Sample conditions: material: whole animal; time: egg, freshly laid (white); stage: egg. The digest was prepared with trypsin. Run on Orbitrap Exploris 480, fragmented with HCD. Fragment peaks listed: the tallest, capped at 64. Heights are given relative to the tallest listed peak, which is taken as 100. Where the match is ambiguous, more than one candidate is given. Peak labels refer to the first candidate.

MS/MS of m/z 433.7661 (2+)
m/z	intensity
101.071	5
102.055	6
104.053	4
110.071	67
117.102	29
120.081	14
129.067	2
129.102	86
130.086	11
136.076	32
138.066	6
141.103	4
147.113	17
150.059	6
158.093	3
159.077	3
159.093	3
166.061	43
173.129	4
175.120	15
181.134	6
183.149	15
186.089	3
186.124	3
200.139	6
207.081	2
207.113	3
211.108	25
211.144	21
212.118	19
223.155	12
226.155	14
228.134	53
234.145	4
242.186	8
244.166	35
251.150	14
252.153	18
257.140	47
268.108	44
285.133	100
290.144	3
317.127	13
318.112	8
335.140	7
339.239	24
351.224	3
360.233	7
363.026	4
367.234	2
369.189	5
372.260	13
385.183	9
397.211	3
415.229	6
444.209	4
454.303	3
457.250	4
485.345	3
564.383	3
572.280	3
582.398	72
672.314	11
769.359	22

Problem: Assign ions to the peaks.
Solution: y1 +K 147.113; y2 +P 244.166; y3 +K 372.260; y4 +L 485.345; y5 +P 582.398; y6(2+) +H 360.233; b2 +FH 285.133; y1-18 129.102; y1-17 130.086; y2-18 226.155; a2 257.140; internal PLK 339.239; imm H 110.071; imm F 120.081

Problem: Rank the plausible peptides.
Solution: FHPLKPK (99%)

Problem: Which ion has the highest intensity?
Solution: m/z 285.133 = b2; the first 2 residues (FH), charge 1+.

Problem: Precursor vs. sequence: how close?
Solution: Since the calculated m/z is 433.7660, the error works out to +0.3 ppm.

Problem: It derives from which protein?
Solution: Achaete scute target 1 (A0A8R2G8Y0), residues 368 to 374 (shared; other genes: 1).